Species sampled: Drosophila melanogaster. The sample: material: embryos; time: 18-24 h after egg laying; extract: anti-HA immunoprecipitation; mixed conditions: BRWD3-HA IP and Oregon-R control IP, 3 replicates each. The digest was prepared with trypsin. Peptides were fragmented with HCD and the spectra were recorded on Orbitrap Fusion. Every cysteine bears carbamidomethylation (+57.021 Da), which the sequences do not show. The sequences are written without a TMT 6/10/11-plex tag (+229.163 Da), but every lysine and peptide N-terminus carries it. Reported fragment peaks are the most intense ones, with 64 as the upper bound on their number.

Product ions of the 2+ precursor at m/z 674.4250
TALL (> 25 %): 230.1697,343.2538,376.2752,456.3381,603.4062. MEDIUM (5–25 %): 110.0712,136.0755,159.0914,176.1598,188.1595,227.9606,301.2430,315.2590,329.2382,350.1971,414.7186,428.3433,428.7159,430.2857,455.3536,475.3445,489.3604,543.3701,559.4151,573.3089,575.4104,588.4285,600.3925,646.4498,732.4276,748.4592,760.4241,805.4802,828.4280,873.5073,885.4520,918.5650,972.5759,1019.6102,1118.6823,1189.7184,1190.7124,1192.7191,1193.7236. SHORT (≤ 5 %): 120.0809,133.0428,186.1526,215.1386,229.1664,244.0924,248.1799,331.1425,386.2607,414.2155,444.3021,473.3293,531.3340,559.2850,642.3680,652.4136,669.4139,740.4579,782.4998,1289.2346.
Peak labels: 230.1697 cleaved tag | 376.2752 y1 | 430.2857 b2 | 1019.6102 y7 | 329.2382 b1 | 301.2430 a1 | 805.4802 y5 | 475.3445 y2 | 760.4241 b5 | 543.3701 b3 | 873.5073 b6 | 918.5650 y6 | 972.5759 b7 | 732.4276 a5 | 600.3925 b4 | 588.4285 y3 | 748.4592 y4 | 133.0428 imm(C(cam)) | 331.1425 internal LGC
Call: VTLGCLVK - firm
PTMs: only the fixed ones | Chemical formula: C55[13C]8H112N12[15N]2O15S | Precursor error: -0.5 ppm | Order not fixed by the main ion series: none